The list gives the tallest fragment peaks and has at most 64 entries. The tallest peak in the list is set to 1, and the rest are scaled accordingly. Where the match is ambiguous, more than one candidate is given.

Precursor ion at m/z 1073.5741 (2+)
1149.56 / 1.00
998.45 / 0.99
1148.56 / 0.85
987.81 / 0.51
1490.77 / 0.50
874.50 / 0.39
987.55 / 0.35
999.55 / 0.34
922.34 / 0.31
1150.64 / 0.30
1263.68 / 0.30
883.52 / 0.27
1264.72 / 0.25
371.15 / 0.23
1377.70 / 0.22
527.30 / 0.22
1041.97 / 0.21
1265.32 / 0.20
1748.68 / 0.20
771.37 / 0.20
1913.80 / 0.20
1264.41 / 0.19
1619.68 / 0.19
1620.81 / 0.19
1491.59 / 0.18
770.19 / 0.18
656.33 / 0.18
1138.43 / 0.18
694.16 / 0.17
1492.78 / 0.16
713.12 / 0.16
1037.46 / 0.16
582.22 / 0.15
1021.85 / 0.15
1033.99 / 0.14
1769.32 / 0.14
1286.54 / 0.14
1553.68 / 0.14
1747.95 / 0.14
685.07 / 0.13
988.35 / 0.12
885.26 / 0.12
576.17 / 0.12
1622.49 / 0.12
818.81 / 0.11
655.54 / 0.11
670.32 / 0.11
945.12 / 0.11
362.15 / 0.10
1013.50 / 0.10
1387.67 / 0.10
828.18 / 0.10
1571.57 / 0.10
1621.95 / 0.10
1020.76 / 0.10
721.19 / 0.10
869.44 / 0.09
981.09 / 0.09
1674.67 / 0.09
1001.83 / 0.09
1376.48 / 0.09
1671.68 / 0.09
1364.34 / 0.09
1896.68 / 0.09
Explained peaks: [(362.15, "y3 +QSK"), (1148.56, "y10"), (1263.68, "y11 +D"), (1490.77, "y13 +NL"), (1619.68, "y14 +E"), (1747.95, "y15 +K"), (874.50, "y15^2"), (987.81, "y17^2 +II"), (527.30, "b5"), (656.33, "b6 +E"), (883.52, "b8 +NL"), (998.45, "b9 +D"), (1553.68, "b14-17"), (371.15, "a4"), (999.55, "b9 isotope"), (1491.59, "y13 isotope"), (1620.81, "y14 isotope")]
Likeliest peptide: GDIIKENLDPYQAITIQSK
Conf.: 99%
Not ruled out: none found
Mods: none | Elemental formula: C95H156N24O32 | Precursor error: +0.9 ppm | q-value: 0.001 | Protein match: PRIT domain-containing protein (A0AAU7BBB6) | Precursor neutral mass: 2145.134 Da

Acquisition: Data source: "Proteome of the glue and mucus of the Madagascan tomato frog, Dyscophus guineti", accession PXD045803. Species: Dyscophus guineti. Conditions of this sample: time: adult. The digest was prepared with trypsin. Instrument = Q Exactive. Expect fragment mass errors of up to 0.5 m/z.